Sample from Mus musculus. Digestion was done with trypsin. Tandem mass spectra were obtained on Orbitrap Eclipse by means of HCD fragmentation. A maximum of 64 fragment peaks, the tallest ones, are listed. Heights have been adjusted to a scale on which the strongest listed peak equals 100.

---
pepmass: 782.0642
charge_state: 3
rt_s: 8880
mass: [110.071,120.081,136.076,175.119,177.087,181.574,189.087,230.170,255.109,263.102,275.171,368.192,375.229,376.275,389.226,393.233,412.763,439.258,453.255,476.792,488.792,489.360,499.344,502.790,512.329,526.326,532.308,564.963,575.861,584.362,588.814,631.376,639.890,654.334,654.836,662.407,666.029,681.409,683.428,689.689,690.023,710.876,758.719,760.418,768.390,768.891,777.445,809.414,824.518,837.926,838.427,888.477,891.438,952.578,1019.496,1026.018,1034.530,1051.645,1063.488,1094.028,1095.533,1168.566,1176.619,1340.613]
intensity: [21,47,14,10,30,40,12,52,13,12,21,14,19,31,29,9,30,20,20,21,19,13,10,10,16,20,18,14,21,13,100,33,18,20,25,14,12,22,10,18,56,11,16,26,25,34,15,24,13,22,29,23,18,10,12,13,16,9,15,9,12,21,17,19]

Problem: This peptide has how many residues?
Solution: Peptide length = 18 residues.

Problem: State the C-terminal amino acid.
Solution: A, alanine.

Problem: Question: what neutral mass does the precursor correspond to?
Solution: 2343.171 Da, calculated as (m/z − 1.00728) × 3.

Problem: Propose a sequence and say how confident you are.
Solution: [TMT6plex]-YRVEQVGDMIDRLFDTSA
Confidence: high

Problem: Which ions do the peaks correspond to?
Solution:
immonium F 120.081
immonium Y 136.076
y2 177.087
internal-TS 189.087
tag ion 230.170
internal-FD 263.102
b2++ 275.171
b4++ 389.226
b1 393.233
b5++ 453.255
b6++ 502.790
b2-NH3 532.308
b8++ 588.814
b3-NH3 631.376
b9++ 654.334
b9++ isotope 654.836
b10++ 710.876
b4-NH3 760.418
b11++ 768.390
b11++ isotope 768.891
b4 777.445
y7 809.414
b12-NH3++ 837.926
b12-NH3++ isotope 838.427
b5-NH3 888.477
y10 1168.566
b8 1176.619
y12 1340.613

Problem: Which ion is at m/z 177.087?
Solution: m/z 177.087 represents y2, namely the last 2 residues (SA), charge 1+.